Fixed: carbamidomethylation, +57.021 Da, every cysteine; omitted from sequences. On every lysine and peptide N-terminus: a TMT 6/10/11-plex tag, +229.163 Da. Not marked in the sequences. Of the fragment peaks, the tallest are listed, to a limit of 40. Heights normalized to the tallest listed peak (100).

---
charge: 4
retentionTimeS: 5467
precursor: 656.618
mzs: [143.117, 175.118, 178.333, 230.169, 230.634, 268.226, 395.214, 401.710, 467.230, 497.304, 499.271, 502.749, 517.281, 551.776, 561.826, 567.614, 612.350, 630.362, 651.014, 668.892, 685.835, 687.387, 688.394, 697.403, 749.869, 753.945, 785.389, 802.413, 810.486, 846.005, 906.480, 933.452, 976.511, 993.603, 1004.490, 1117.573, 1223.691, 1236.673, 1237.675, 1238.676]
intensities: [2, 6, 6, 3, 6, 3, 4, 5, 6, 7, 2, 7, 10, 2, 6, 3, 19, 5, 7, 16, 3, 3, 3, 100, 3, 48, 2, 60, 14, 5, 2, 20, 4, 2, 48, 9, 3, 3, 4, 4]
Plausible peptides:
1. EGTIGDMAILGITESFQVKR: 99%
PTMs: only the fixed ones; Theoretical neutral mass: 2622.4457 Da; Bond coverage: 13 of 19; From protein: T-complex protein 1 subunit beta (CCT2, P78371); Observed mass: 2622.443 Da
Assignments: 175.118 (y1) | 993.603 (y6) | 497.304 (y6++) | 561.826 (y7++) | 1223.691 (y8) | 612.350 (y8++) | 668.892 (y9++) | 697.403 (y10++) | 753.945 (y11++) | 810.486 (y12++) | 846.005 (y13++) | 517.281 (b3) | 630.362 (b4) | 687.387 (b5) | 802.413 (b6) | 933.452 (b7) | 1004.490 (b8) | 1117.573 (b9) | 688.394 (y10-H2O++) | 499.271 (b3-H2O) | 230.169 (whole tag)

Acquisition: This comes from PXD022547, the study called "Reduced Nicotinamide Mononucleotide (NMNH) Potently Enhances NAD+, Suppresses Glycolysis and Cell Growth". The sample was obtained from Homo sapiens. Conditions of this sample: material: cultured cells. Cleavage enzyme: trypsin. Measured on Orbitrap Fusion Lumos (HCD).